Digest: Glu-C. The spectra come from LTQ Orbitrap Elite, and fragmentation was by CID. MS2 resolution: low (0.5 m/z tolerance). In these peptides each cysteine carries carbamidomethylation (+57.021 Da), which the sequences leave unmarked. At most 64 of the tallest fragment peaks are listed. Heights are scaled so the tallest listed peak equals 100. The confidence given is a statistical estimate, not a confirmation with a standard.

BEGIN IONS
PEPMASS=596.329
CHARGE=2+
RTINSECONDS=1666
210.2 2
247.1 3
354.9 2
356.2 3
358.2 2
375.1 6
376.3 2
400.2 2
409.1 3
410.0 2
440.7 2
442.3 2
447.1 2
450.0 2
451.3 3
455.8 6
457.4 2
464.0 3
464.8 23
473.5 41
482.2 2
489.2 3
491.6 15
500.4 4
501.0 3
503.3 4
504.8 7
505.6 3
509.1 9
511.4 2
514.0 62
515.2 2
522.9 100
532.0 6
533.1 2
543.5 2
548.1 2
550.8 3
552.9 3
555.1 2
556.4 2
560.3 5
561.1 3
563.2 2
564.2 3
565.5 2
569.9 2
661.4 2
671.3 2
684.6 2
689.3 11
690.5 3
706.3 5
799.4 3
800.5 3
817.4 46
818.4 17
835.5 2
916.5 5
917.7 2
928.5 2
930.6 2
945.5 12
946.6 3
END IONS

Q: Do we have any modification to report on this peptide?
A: No reportable modification.

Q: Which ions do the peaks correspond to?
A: y2 = 247.1; y3-NH3 = 358.2; y3 = 375.1; y3 13C = 376.3; b8++ = 473.5; b4 = 489.2; y4 = 503.3; b9-H2O++ = 514.0; b9++ = 522.9; a5 = 560.3; b6 = 689.3; b6 13C = 690.5; b7-H2O = 799.4; b7-NH3 = 800.5; b7 = 817.4; b7 13C = 818.4; b8-NH3 = 928.5; b8 = 945.5; b8 13C = 946.6

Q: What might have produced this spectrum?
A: CTARVTKKVE, 99%

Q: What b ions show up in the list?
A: b4, b6, b7, b8 and b9.

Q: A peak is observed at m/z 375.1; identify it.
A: m/z 375.1: y3, the last 3 residues (KVE), charge 1+.

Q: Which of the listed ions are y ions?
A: y2, y3 and y4.